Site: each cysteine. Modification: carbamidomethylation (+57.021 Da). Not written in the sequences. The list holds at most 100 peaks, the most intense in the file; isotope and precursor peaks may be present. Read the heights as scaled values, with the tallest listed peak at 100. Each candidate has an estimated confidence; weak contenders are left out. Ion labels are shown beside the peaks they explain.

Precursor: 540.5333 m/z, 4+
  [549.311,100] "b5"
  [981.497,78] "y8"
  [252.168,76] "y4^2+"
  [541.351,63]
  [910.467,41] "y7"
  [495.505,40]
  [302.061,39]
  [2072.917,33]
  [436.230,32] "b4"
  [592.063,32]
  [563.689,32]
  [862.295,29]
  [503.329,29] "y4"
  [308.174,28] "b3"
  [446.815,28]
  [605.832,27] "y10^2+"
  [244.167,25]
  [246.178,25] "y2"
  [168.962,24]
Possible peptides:
1) AVHQLAEEATKAYEDTRVK | fairly confident
Calculated mass: 2158.1018 Da
Error: +1.0 ppm
Matched intensity: 56%
Backbone bonds with an ion: 8 of 18
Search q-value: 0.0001
From protein: cysteine desulfurase (sufS, A0A060HFV0)
Protein positions: 62-80
Protein's organism: Nitrososphaera viennensis
Measured neutral mass: 2158.104 Da
Stretches of unproven order: A1-H3, A6-A9, T10-K11, Y13-D15, T16-R17, V18-K19

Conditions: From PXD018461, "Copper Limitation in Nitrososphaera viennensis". The origin of the sample is Nitrososphaera viennensis EN76. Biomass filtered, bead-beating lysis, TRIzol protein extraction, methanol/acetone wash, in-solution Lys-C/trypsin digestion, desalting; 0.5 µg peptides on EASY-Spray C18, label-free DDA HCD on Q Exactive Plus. Sample conditions: strain: EN76; material: cells; treatment: copper limitation (TETA chelator); time: 13 days; extract: TRIzol protein extract. The peptides result from digestion with trypsin. What were the spectra measured on? Q Exactive Plus. The peak lists were processed by MaxQuant, which moves fragments of known charge to their 1+ m/z.